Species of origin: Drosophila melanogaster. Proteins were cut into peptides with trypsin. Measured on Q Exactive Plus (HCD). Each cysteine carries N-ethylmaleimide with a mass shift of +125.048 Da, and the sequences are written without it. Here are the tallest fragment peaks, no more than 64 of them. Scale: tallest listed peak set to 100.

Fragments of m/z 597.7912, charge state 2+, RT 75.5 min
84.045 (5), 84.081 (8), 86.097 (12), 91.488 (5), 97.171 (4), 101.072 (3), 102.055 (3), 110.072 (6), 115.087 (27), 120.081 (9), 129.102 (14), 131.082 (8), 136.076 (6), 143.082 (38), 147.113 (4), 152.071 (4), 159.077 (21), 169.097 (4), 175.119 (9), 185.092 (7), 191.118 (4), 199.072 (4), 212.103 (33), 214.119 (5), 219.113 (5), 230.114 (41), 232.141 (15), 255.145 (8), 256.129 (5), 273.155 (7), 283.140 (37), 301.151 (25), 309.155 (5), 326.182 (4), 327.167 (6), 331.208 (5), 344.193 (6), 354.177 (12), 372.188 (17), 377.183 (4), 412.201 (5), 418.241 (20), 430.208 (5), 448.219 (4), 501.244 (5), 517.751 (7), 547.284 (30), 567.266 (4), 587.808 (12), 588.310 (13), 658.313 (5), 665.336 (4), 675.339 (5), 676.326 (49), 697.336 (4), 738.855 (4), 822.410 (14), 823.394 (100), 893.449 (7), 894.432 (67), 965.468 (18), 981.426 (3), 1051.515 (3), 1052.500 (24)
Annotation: [(84.045, "imm E-H2O"), (102.055, "imm E"), (115.087, "a2"), (120.081, "imm F"), (131.082, "internal-AS-CO"), (143.082, "b2"), (159.077, "internal-AS"), (175.119, "y1"), (191.118, "internal-AF-CO"), (212.103, "b3-H2O"), (219.113, "internal-AF"), (230.114, "b3"), (232.141, "y2"), (273.155, "a4"), (283.140, "b4-H2O"), (301.151, "b4"), (331.208, "y3"), (344.193, "a5"), (354.177, "b5-H2O"), (372.188, "b5"), (377.183, "internal-SAAF"), (412.201, "y7++"), (418.241, "y4"), (501.244, "b6-H2O"), (517.751, "y10-H2O++"), (547.284, "y5"), (658.313, "y6-H2O"), (676.326, "y6"), (823.394, "y7"), (894.432, "y8"), (965.468, "y9"), (1052.500, "y10")]
Putative IDs:
- AASAAFQ[+0.9840]ESVGR (0.99)
Mods: deamidation on Q7
Theoretical neutral mass: 1193.5677 Da
Precursor mass error: +0.2 ppm
Matched intensity: 77%
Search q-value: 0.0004